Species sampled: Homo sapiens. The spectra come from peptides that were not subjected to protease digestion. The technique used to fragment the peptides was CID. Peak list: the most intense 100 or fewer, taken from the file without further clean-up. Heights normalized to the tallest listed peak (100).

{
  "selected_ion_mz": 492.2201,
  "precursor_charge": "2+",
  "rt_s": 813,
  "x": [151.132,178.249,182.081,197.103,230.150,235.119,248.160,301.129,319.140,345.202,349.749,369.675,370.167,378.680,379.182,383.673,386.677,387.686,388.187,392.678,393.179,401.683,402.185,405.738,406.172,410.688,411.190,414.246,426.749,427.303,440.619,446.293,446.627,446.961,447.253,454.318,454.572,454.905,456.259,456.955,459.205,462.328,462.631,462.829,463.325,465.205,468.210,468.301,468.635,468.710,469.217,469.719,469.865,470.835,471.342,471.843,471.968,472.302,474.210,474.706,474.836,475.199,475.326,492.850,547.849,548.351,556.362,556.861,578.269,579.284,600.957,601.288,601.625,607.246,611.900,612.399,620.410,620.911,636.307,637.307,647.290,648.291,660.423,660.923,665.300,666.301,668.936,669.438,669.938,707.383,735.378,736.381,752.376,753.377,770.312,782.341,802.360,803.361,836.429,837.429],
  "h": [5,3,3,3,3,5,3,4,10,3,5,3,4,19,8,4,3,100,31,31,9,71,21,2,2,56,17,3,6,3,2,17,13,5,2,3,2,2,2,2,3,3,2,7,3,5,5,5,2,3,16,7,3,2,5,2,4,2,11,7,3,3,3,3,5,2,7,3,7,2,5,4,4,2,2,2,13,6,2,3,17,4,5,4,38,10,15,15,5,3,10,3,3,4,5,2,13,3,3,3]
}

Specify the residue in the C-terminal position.
It is tyrosine (Y).

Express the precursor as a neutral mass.
Result 982.426 Da; calc: (m/z − 1.00728) × 2.

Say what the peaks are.
y1 (182.081) | y2 (319.140) | y3 (406.172) | y6 (607.246) | y7 (770.312) | b6 (578.269) | b7 (665.300) | b8 (802.360) | b8²⁺ (401.683) | y2-H2O (301.129) | b2-NH3 (197.103) | b5-NH3 (474.210) | b7-H2O (647.290) | b8-H2O²⁺ (392.678) | a7 (637.307) | b8-H2O²⁺ M+1 (393.179) | b8²⁺ M+1 (402.185) | b7-H2O M+1 (648.291) | b7 M+1 (666.301) | b8 M+1 (803.361)

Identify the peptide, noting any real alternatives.
GRYGGSSHY 99%
Likely also present: ARSTYGVTK [z=2] - y2 (248.160) | b5 (579.284) | b6 (636.307) | b7 (735.378) | b8 (836.429)